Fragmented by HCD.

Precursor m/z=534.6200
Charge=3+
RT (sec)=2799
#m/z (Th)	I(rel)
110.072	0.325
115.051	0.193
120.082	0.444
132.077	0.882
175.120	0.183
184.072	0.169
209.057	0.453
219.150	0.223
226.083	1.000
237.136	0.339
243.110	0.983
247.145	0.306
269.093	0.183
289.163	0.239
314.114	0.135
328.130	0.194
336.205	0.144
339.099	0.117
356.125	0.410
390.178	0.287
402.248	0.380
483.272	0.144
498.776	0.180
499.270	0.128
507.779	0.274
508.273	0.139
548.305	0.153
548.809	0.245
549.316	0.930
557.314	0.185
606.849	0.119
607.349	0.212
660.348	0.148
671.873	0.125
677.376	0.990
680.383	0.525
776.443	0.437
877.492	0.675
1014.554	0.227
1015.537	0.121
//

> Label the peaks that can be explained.
110.072 H immonium | 120.082 F immonium | 175.120 y1 | 219.150 int(FV-CO) | 226.083 b2-NH3 | 237.136 int(VH) | 243.110 b2 | 247.145 int(FV) | 289.163 y2 | 336.205 int(VVH) | 390.178 b3 | 402.248 y3 | 483.272 int(FVVH) | 498.776 y8-H2O(2+) | 499.270 y8-NH3(2+) | 507.779 y8(2+) | 548.305 y9-H2O(2+) | 549.316 y4 | 557.314 y9(2+) | 606.849 y10(2+) | 660.348 y5-NH3 | 671.873 y11-NH3(2+) | 677.376 y5 | 680.383 y11(2+) | 776.443 y6 | 877.492 y7 | 1014.554 y8

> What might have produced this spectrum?
NQFVVHTVQFLNR
Confidence: 90%

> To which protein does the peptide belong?
WASH complex subunit 3 (WASHC3, Q9Y3C0), residues 31 to 43.

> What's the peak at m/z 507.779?
Ion: y8(2+). m/z: 507.779. Corresponds to the last 8 residues (HTVQFLNR), charge 2+.

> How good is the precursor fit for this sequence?
Using the theoretical m/z of 534.6231, one obtains an error of -5.8 ppm.